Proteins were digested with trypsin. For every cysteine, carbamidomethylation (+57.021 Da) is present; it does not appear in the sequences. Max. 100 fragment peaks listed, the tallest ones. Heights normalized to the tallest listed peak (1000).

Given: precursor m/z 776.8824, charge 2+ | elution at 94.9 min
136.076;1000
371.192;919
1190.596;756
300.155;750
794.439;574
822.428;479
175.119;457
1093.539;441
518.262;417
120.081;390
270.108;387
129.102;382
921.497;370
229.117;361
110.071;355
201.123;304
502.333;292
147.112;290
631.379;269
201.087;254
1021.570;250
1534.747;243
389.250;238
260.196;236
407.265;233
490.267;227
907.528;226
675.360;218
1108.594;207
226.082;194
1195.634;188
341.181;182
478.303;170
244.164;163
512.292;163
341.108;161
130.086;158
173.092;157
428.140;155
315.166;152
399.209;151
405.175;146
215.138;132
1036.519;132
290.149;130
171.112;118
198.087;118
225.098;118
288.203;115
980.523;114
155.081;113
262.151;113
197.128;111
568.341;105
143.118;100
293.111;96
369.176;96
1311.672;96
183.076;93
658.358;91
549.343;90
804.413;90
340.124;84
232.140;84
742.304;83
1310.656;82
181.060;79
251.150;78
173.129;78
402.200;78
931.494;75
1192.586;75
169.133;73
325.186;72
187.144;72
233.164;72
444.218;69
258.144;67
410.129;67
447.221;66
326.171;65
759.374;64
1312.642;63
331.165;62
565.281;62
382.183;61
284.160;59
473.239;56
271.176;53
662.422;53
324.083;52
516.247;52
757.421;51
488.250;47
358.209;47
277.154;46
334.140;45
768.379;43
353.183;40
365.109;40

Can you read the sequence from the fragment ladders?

Precursor (2+) at m/z 776.8824: neutral mass 1551.750 Da.

y ladder from the C-terminus, baseline water + proton = 19.018:
y1 175.119: +156.101 = R
y2 288.203: +113.084 = L/I
y3 389.250: +101.047 = T
y4 502.333: +113.083 = L/I
y5 631.379: +129.046 = E
y6 794.439: +163.060 = Y
y7 907.528: +113.089 = L/I
y8 1021.570: +114.042 = N
y9 1108.594: +87.024 = S
y10 1195.634: +87.040 = S
y11 1310.656: +115.022 = D
From the last y ion to the intact peptide (MH+): 242.10 = perhaps N + Q (order unknown)

From these steps alone: (242.10 Da)DSSNLYELTLR. Mass does not tell L from I, so L stands for either.

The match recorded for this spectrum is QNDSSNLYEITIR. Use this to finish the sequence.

QN accounts for the 242.10 gap (calc. 242.102).
Calculated mass 1551.753 Da; observed 1551.750 Da.

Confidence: 0.99
Fragment ions:
136.076,Imm-Y
175.119,y1
225.098,b2-H2O
226.082,b2-NH3
271.176,y2-NH3
288.203,y2
315.166,internal-SNL
340.124,b3-H2O
341.108,b3-NH3
389.250,y3
402.200,internal-SSNL
428.140,b4-NH3
502.333,y4
631.379,y5
742.304,b7-NH3
768.379,prec-NH3++
794.439,y6
907.528,y7
1021.570,y8
1108.594,y9
1195.634,y10
1310.656,y11